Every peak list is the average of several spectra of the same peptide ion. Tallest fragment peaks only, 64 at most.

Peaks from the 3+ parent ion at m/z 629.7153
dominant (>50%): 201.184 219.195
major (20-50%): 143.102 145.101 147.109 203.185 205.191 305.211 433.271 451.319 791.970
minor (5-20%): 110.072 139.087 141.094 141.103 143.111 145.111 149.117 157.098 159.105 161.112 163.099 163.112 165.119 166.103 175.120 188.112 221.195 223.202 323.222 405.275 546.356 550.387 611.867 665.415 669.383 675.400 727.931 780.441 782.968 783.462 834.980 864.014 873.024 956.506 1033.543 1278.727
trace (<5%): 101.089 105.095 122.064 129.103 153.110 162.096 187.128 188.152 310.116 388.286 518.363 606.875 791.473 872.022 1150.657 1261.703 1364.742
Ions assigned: 433.271 b1, 451.319 y1, 305.211 intact tag, 550.387 y2, 669.383 b6²⁺, 675.400 b3, 546.356 b2, 665.415 y3, 611.867 b5²⁺, 405.275 a1, 780.441 y4, 518.363 a2, 606.875 y5²⁺
Suggested sequence: [iTRAQ8plex]-QLEK[iTRAQ8plex]DDVK[iTRAQ8plex] (99%)
Calculated mass: 1886.1241 Da
Share of listed intensity explained: 20%
Backbone bonds with an ion: 7 of 7
Protein match: DNA-directed RNA polymerase subunit beta (rpoB, P0A8V2)
Position in protein: 276-283
Organism: Escherichia coli

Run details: Material from Escherichia coli was analysed. Fragmentation was carried out by HCD.